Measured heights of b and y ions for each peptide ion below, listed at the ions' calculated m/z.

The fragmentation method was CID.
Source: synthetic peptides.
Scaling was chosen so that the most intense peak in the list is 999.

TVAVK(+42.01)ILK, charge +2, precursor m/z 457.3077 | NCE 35
147.11	20 = y1
201.12	280 = b2
260.20	20 = y2
272.16	40 = b3
357.25	40 = y6^2
371.23	20 = b4
373.28	20 = y3
541.33	10 = b5
543.39	60 = y4
642.45	70 = y5
654.42	20 = b6
713.49	999 = y6
767.50	50 = b7

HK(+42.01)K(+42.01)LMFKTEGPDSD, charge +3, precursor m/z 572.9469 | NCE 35
221.08	100 = y2
239.64	30 = b3^2
296.18	100 = b4^2
336.10	10 = y3
361.70	180 = b5^2
424.69	10 = y8^2
433.16	60 = y4
435.24	130 = b6^2
478.28	60 = b3
490.18	200 = y5
498.22	150 = y9^2
499.29	250 = b7^2
549.81	200 = b8^2
563.74	999 = y10^2
591.36	200 = b4
614.33	529 = b9^2
619.22	50 = y6
642.84	290 = b10^2
691.37	40 = b11^2
705.33	20 = y12^2
720.27	140 = y7
722.40	170 = b5
748.88	849 = b12^2
790.39	20 = y13^2
792.40	769 = b13^2
848.36	100 = y8
869.47	150 = b6
995.43	90 = y9
997.57	20 = b7
1126.47	20 = y10

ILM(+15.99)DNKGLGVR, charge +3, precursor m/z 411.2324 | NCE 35
227.18	140 = b2
315.21	10 = y6^2
331.21	120 = y3
366.19	10 = b6^2
372.23	250 = y7^2
374.21	100 = b3
394.70	30 = b7^2
429.74	120 = y8^2
444.29	20 = y4
451.24	30 = b8^2
489.24	60 = b4
501.31	60 = y5
503.26	999 = y9^2
559.80	509 = y10^2

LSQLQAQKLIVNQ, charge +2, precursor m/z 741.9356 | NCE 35
261.12	300 = y2
329.18	50 = b3
360.19	340 = y3
442.27	60 = b4
457.28	30 = y8^2
473.27	100 = y4
505.80	90 = b9^2
562.35	270 = b10^2
570.32	130 = b5
577.85	20 = y10^2
586.36	90 = y5
611.88	140 = b11^2
641.36	110 = b6
668.90	649 = b12^2
685.39	80 = y12^2
714.45	160 = y6
769.42	140 = b7
842.51	130 = y7
897.52	160 = b8
913.55	160 = y8
1010.60	280 = b9
1041.61	100 = y9
1123.68	999 = b10
1154.69	40 = y10
1222.75	919 = b11
1336.79	130 = b12

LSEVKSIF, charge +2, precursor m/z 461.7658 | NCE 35
166.09	370 = y1
201.12	380 = b2
279.17	20 = y2
330.17	80 = b3
361.71	30 = y6^2
379.23	30 = b7^2
405.22	30 = y7^2
429.23	130 = b4
494.30	220 = y4
557.33	50 = b5
593.37	370 = y5
644.36	40 = b6
722.41	999 = y6
757.45	639 = b7
809.44	310 = y7

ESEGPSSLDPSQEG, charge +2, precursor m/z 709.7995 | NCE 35
217.08	80 = b2
333.14	30 = y3
346.12	10 = b3
403.15	10 = b4
420.17	30 = y4
500.20	60 = b5
517.23	829 = y5
587.23	140 = b6
632.25	999 = y6
674.26	260 = b7
745.34	90 = y7
787.35	719 = b8
832.37	90 = y8
902.37	719 = b9
919.40	30 = y9
999.43	80 = b10
1016.45	60 = y10
1073.47	60 = y11
1086.46	50 = b11
1202.52	100 = y12
1214.52	120 = b12